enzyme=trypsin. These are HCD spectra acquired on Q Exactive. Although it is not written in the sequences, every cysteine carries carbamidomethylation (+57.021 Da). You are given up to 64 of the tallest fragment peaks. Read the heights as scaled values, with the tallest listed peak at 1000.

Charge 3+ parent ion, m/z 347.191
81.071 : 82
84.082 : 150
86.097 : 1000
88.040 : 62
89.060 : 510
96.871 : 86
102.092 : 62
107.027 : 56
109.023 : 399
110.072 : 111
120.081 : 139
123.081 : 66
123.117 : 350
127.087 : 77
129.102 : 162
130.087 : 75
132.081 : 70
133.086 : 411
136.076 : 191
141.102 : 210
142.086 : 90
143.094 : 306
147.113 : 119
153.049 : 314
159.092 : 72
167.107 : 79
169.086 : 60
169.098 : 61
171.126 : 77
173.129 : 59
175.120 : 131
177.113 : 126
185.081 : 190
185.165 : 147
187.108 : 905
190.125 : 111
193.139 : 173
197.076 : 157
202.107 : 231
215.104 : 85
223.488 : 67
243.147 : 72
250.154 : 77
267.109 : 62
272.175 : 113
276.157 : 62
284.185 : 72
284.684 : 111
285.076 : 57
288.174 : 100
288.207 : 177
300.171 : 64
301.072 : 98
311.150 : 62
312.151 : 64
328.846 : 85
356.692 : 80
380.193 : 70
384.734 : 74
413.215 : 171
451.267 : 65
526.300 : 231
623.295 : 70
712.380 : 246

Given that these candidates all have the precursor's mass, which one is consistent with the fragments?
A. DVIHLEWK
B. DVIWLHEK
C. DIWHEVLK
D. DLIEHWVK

B, which is DVIWLHEK.

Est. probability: 0.99
Assigned peaks: 84.082 [immonium K-NH3] | 86.097 [immonium L/I] | 88.040 [a1] | 110.072 [immonium H] | 129.102 [y1-H2O] | 130.087 [y1-NH3] | 147.113 [y1] | 159.092 [immonium W] | 187.108 [a2] | 215.104 [b2] | 276.157 [y2] | 356.692 [y5²⁺] | 380.193 [internal LHE] | 413.215 [y3] | 526.300 [y4] | 712.380 [y5]